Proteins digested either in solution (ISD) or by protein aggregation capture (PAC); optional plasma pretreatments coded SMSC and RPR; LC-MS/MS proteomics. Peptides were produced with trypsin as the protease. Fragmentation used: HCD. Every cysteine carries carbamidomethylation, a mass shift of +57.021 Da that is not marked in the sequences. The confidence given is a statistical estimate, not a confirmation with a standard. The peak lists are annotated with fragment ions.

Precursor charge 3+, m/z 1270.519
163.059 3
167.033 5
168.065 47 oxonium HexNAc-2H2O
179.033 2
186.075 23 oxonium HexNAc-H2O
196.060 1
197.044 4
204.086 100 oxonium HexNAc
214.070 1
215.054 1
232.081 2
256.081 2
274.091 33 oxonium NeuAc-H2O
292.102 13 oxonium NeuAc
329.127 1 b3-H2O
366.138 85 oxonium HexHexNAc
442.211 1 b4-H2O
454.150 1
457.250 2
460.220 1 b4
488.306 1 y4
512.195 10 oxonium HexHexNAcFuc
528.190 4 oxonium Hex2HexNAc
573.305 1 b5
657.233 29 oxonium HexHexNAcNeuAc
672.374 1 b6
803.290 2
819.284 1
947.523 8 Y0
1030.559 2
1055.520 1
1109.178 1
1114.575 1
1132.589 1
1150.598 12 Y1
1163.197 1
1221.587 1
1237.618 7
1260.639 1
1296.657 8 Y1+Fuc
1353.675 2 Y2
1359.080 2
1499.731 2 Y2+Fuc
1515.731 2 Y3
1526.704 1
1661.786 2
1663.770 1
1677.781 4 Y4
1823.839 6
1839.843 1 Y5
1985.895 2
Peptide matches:
1) NMTLLVEK carrying about 2862 Da of N-glycan of unsettled composition	good, 90%
Observed mass: 3808.535 Da